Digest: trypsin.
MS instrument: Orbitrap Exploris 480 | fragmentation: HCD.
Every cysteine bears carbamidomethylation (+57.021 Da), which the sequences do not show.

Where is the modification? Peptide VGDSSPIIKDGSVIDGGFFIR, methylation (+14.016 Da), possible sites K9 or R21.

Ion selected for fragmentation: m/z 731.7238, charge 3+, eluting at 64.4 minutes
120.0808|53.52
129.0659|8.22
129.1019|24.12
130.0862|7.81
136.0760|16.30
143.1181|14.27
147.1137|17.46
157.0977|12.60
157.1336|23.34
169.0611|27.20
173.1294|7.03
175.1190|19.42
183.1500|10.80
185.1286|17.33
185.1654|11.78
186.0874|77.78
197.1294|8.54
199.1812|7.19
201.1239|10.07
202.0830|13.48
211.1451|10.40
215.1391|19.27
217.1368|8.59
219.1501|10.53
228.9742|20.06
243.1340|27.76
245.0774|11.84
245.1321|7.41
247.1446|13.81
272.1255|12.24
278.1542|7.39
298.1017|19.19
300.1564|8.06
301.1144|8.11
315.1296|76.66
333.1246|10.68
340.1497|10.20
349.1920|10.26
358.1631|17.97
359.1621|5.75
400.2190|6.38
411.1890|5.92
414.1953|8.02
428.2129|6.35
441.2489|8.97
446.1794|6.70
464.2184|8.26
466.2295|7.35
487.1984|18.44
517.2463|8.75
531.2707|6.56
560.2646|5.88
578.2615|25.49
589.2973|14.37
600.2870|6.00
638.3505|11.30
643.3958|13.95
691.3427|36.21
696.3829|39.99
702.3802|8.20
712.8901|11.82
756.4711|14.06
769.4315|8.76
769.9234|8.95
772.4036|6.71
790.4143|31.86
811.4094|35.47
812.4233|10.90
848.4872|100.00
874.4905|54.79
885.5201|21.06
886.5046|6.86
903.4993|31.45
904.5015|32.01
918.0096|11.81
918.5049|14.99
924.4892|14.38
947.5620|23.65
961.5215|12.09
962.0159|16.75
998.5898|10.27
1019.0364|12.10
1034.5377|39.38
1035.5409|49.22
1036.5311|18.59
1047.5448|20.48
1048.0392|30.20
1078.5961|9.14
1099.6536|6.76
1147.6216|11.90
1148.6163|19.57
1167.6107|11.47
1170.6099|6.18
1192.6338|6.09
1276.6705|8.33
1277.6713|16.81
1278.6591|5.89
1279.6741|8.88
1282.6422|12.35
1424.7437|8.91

The ions y1 at 175.1190, y6 at 696.3829 and y7 at 811.4094 fit K9 and not R21. The site is K9, that is, VGDSSPIIK(+14.02)DGSVIDGGFFIR.

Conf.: 85%
Interpreted peaks: 874.4905 (y16²⁺), 120.0808 (imm(F)), 696.3829 (y6), 811.4094 (y7), 1048.0392 (y20²⁺ 13C), 129.1019 (a2), 1047.5448 (y20²⁺), 175.1190 (y1), 962.0159 (y18²⁺ 13C), 918.5049 (y17²⁺ 13C), 924.4892 (y8), 157.0977 (b2), 1282.6422 (y12), 272.1255 (b3), 1019.0364 (y19²⁺), 961.5215 (y18²⁺), 712.8901 (y13²⁺), 918.0096 (y17²⁺), 1167.6107 (y11), 1424.7437 (y13), 769.4315 (y14²⁺), 446.1794 (b5), 1170.6099 (b12), 359.1621 (b4)